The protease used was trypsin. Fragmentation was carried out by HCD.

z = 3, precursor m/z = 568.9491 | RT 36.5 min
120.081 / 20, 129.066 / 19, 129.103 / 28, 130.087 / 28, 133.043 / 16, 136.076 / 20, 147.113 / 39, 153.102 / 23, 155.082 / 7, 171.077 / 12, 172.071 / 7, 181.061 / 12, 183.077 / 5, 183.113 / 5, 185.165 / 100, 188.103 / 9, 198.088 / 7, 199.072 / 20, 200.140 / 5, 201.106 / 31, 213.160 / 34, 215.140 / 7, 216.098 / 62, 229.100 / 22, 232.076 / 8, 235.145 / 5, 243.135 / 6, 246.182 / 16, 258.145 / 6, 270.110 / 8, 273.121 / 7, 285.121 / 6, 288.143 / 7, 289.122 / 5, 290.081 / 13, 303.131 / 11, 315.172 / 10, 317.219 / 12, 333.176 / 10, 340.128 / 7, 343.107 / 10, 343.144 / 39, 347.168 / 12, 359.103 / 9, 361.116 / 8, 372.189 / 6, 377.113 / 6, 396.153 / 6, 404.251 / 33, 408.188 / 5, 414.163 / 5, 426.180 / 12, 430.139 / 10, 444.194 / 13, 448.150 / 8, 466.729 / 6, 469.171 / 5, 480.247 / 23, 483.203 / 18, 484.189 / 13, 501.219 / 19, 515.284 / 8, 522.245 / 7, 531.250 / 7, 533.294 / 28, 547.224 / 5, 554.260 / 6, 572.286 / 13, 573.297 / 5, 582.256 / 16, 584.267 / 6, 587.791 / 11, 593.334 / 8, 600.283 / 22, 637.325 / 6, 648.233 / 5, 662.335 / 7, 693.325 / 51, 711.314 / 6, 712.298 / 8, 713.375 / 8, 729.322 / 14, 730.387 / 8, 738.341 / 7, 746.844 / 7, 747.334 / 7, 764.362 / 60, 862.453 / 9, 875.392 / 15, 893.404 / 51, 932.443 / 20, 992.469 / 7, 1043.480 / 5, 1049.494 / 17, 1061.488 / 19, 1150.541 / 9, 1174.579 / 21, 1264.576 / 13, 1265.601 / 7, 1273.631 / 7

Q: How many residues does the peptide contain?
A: 16 amino acid residues.

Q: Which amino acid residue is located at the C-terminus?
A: That is lysine (K).

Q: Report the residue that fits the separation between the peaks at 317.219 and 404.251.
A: Peak-to-peak difference 87.032; matches serine (S), residue mass 87.032.

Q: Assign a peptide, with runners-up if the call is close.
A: {"VLPMNTGVEAC[Carbamidomethyl]ESAVK": 0.99}

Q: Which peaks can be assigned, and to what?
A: 147.113 y1 | 246.182 y2 | 317.219 y3 | 404.251 y4 | 533.294 y5 | 693.325 y6 | 347.168 y6 2+ | 764.362 y7 | 893.404 y8 | 992.469 y9 | 1049.494 y10 | 1150.541 y11 | 1264.576 y12 | 746.844 y14 2+ | 213.160 b2 | 129.103 y1-H2O | 130.087 y1-NH3 | 515.284 y5-H2O | 258.145 y5-H2O 2+ | 747.334 y7-NH3 | 875.392 y8-H2O | 185.165 a2 | 273.121 NTG internal | 343.107 EAC[Carbamidomethyl]-H2O internal | 343.144 PMN internal | 359.103 C[Carbamidomethyl]ES-H2O internal | 361.116 EAC[Carbamidomethyl] internal | 372.189 NTGV internal | 377.113 C[Carbamidomethyl]ES internal | 444.194 PMNT internal | 448.150 AC[Carbamidomethyl]ES internal | 600.283 PMNTGV internal | 133.043 imm(C(cam))

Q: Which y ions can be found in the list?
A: y1, y2, y3, y4, y5, y6, y7, y8, y9, y10, y11, y12 and y14.

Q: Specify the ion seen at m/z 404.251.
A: The ion at m/z 404.251 is y4, corresponding to the last 4 residues (SAVK), charge 1+.